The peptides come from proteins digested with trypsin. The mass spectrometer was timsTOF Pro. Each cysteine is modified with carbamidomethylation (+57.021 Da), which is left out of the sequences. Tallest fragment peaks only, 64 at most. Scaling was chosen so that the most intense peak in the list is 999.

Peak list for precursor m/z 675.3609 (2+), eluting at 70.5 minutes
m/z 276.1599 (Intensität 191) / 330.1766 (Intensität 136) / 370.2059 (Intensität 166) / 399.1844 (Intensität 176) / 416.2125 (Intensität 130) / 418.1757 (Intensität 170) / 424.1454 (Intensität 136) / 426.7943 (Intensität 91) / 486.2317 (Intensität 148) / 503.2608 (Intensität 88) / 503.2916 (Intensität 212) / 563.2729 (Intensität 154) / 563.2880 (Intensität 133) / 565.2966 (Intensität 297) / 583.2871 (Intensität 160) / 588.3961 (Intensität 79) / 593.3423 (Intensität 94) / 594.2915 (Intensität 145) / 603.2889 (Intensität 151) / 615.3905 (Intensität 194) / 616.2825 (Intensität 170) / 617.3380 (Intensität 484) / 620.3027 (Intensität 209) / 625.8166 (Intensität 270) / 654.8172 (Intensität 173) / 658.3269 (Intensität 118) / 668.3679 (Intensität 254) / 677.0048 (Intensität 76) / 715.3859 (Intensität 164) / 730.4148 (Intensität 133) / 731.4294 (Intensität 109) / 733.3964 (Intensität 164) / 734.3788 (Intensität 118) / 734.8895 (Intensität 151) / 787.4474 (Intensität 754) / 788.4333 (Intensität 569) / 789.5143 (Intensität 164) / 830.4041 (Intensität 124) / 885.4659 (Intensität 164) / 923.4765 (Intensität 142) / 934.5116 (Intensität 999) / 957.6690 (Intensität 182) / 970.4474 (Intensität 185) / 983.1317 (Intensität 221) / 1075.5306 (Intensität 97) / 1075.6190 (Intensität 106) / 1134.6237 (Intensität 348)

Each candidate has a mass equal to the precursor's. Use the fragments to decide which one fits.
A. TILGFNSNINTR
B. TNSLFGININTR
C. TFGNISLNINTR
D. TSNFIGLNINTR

(B)
Matched ions (b and y): 3 for A, 10 for B, 5 for C and 7 for D.

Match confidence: 99%
Peak labels: b4-NH3 (399.1844); b4 (416.2125); y4 (503.2916); b5 (563.2880); b6-NH3 (603.2889); y5 (617.3380); b6 (620.3027); b7-H2O (715.3859); y6 (730.4148); b7 (733.3964); y7 (787.4474); b8-NH3 (830.4041); y8 (934.5116); y10 (1134.6237)